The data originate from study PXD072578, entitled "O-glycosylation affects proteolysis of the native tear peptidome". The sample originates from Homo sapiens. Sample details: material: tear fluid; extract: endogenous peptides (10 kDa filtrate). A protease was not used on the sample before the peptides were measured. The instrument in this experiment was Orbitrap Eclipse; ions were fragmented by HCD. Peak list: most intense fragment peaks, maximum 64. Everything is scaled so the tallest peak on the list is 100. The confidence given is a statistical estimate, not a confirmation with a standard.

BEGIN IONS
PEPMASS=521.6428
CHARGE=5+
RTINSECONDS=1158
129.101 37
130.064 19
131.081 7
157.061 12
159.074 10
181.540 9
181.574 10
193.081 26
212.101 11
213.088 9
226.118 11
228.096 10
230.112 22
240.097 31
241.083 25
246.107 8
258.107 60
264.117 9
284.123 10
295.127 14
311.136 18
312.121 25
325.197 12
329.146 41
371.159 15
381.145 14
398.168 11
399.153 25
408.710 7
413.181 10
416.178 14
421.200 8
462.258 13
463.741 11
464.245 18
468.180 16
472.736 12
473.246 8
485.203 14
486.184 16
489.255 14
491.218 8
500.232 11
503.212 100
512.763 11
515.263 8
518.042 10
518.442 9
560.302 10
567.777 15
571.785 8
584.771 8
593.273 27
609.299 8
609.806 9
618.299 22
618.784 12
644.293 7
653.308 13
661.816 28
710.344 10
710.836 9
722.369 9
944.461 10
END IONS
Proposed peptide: KQSESSHGWTGPSTGVRQGSHHEQ (90%)
Calculated monoisotopic mass: 2603.1861 Da
Backbone bonds with an ion: 7 of 23
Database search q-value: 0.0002
Species: Homo sapiens
Assignments: 413.181 is y3 | 567.777 is y10++ | 618.299 is y11++ | 661.816 is y12++ | 710.344 is y13++ | 653.308 is y18+++ | 421.200 is b8++ | 593.273 is b11++ | 258.107 is y2-H2O | 609.299 is y11-H2O++ | 518.042 is precursor-H2O^5 | 609.806 is y11-H2O++ isotope